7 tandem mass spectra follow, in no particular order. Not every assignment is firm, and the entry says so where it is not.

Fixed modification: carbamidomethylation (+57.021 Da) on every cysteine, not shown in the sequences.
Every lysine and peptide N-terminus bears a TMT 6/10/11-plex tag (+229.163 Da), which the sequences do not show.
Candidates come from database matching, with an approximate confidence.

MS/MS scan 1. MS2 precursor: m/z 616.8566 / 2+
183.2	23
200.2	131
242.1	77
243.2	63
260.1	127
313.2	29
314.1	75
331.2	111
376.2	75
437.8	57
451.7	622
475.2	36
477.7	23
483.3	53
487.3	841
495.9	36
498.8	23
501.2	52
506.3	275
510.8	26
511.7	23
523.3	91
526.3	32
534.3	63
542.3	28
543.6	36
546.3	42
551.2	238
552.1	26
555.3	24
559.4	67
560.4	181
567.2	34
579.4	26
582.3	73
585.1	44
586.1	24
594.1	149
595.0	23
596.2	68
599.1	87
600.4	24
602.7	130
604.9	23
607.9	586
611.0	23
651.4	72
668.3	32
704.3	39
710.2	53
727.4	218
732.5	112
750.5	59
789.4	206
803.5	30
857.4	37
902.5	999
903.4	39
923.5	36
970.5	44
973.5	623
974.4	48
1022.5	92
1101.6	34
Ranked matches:
#1 LYPEGLAQL [0.99]
From protein: ATPase H+ transporting V0 subunit D1 (Atp6v0d1, F7FFW7)
Termini: one end was not made by the enzyme
Ions assigned:
- y2, 260.1
- y3, 331.2
- y5, 501.2
- y7, 727.4
- b2, 506.3
- b4, 732.5
- b5, 789.4
- b6, 902.5
- b7, 973.5
- b8, 1101.6
- y2-18, 242.1
- y3-18, 313.2
- y3-17, 314.1
- y5-18, 483.3
- prec-18^2, 607.9
- b6 M+1, 903.4
- b7 M+1, 974.4

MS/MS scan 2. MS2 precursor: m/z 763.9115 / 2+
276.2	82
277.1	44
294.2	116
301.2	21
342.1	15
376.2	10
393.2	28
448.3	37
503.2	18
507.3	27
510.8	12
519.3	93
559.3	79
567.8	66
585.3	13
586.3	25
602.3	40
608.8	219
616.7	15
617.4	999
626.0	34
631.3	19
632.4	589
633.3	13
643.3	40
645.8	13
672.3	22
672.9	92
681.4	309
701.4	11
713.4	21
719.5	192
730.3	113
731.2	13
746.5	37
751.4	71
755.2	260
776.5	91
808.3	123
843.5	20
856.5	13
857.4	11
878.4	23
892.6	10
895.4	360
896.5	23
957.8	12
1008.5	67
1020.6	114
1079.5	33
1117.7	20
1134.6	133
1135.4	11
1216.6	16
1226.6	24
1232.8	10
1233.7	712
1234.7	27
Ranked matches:
#1 AFAISGPFNVQF [0.99]
From protein: Carbamoyl-phosphate synthase [ammonia], mitochondrial (Cps1, P07756)
Termini: one end was not made by the enzyme
Ions assigned:
- y2, 294.2
- y3, 393.2
- y4, 507.3
- y6, 751.4
- y7, 808.3
- y8, 895.4
- y9, 1008.5
- y10, 1079.5
- y11, 1226.6
- b1, 301.2
- b2, 448.3
- b3, 519.3
- b4, 632.4
- b5, 719.5
- b6, 776.5
- b8, 1020.6
- b9, 1134.6
- b10, 1233.7
- y2-18, 276.2
- y8-17, 878.4
- b5-18, 701.4
- prec-18^2, 755.2
- b4 M+1, 633.3
- y8 M+1, 896.5
- b9 M+1, 1135.4
- b10 M+1, 1234.7

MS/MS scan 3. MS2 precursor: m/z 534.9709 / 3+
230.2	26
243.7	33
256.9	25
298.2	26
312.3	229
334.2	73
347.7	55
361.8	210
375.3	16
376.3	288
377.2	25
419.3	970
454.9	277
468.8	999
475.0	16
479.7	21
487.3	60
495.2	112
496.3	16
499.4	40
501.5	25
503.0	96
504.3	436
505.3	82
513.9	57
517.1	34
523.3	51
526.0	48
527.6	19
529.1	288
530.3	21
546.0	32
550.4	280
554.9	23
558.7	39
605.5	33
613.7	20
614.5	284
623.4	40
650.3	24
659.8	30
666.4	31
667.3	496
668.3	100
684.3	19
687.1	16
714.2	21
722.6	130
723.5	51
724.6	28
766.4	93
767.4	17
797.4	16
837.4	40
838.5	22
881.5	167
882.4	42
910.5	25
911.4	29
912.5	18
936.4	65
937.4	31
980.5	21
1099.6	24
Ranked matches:
#1 QHQVDVYQK [0.98]
From protein: Transketolase (Tkt, P50137)
Termini: one end was not made by the enzyme
Ions assigned:
- y1, 376.3
- y2, 504.3
- y3, 667.3
- y3^2, 334.2
- y4, 766.4
- y5, 881.5
- y6, 980.5
- y7^2, 554.9
- b2, 495.2
- b3^2, 312.3
- b4^2, 361.8
- b5, 837.4
- b5^2, 419.3
- b6, 936.4
- b6^2, 468.8
- b7, 1099.6
- b7^2, 550.4
- y2-17, 487.3
- b8^2 or y8-18^2, 614.5
- prec-18^3, 529.1
- y1 M+1, 377.2
- b2 M+1, 496.3
- y2 M+1, 505.3
- y3 M+1, 668.3
- y4 M+1, 767.4
- b5 M+1, 838.5
- y5 M+1, 882.4
- b6 M+1, 937.4

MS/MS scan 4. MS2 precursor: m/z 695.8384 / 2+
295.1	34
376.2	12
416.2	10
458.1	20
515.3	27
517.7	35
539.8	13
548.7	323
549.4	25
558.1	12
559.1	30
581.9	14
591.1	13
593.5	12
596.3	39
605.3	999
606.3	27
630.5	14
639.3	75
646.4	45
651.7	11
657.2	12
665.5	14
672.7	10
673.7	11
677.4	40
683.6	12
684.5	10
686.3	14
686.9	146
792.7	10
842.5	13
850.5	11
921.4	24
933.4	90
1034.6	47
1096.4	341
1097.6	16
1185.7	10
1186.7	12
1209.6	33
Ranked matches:
#1 WVSDSEYLY [0.99]
From protein: Dipeptidyl peptidase 4 (Dpp4, P14740)
Termini: one end was not made by the enzyme
Ions assigned:
- y2, 295.1
- y3, 458.1
- b2, 515.3
- b6, 933.4
- b7, 1096.4
- b8, 1209.6
- prec-18^2, 686.9
- b7 M+1, 1097.6

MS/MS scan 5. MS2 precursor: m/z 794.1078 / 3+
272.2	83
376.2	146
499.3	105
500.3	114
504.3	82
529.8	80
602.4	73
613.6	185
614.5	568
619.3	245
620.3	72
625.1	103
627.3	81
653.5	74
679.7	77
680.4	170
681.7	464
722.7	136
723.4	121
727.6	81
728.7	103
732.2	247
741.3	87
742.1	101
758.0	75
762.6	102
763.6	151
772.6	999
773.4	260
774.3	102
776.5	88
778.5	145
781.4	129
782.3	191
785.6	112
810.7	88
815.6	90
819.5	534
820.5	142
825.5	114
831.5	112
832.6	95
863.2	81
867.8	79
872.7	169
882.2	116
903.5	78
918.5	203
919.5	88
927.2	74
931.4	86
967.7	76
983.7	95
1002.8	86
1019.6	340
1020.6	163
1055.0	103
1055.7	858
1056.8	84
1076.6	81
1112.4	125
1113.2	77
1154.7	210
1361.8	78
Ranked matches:
#1 VVAQGFSSAN[Deamidated]GITVSLDQK [0.98]
From protein: Serum paraoxonase/lactonase 3 (Pon3, Q68FP2)
Ions assigned:
- y1, 376.2
- y2, 504.3
- y3, 619.3
- y5, 819.5
- y7, 1019.6
- b3, 499.3
- b4, 627.3
- b6, 831.5
- b9, 1076.6
- b11^2, 625.1
- b12, 1361.8
- b12^2, 681.7
- b14^2, 781.4
- y3-17, 602.4
- b9-18^2, 529.8
- b14-18^2, 772.6
- y12^2 or b13^2, 732.2
- y6 or b7, 918.5
- y3 M+1, 620.3
- y5 M+1, 820.5
- y7 M+1, 1020.6

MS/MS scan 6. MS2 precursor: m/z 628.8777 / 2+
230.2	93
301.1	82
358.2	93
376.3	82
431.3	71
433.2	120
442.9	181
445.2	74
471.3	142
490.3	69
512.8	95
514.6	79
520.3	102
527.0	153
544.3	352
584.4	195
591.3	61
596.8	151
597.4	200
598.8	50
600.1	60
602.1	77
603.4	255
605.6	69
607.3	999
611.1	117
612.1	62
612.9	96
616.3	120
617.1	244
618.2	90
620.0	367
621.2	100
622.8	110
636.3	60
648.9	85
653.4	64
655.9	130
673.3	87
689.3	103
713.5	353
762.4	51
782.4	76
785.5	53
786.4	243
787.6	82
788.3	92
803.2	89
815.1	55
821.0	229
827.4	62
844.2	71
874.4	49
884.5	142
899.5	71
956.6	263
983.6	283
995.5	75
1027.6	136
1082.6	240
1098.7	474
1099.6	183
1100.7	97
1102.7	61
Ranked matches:
#1 AGILENGVVR [0.99]
From protein: Beta-2-glycoprotein 1 (Apoh, P26644)
Termini: one end was not made by the enzyme
Ions assigned:
- y5, 544.3
- y6, 673.3
- y7, 786.4
- y8, 899.5
- y9, 956.6
- b1, 301.1
- b2, 358.2
- b3, 471.3
- b4, 584.4
- b5, 713.5
- b6, 827.4
- b7, 884.5
- b8, 983.6
- b9, 1082.6
- prec-18^2, 620.0
- y7 M+1, 787.6

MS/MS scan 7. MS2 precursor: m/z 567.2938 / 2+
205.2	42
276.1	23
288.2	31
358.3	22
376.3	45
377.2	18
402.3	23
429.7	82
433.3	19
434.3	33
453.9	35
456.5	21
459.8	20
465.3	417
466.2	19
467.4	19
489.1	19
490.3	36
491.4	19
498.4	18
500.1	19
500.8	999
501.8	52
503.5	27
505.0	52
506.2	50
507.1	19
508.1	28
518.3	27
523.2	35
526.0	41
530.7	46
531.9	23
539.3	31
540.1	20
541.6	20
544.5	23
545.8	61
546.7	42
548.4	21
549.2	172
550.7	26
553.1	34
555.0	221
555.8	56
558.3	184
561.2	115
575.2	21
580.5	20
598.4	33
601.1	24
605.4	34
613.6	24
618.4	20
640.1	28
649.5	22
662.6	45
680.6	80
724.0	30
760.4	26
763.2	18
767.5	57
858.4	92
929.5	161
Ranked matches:
#1 LLCGGGAAAD [0.65]
Ions assigned:
- y2, 205.2
- y3, 276.1
- y7, 518.3
- b2, 456.5
- b7, 858.4
- b8, 929.5
- b3-18, 598.4
- prec-18^2, 558.3

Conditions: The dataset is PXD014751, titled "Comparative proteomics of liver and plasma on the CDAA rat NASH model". Taxonomy: Rattus norvegicus. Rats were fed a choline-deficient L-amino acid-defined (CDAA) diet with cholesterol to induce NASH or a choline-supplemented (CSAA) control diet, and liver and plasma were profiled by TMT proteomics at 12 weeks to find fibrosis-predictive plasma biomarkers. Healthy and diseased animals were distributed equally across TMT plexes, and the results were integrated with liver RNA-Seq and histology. Conditions of this sample: strain: Han Wistar (RjHan:WI); time: 12 weeks on diet; diet: CDAA and CSAA animals mixed in one TMT plex. Enzyme used for proteolysis: trypsin. Note that the data were acquired on Orbitrap Fusion Lumos with CID fragmentation. Fragment m/z values are accurate only to about 0.5.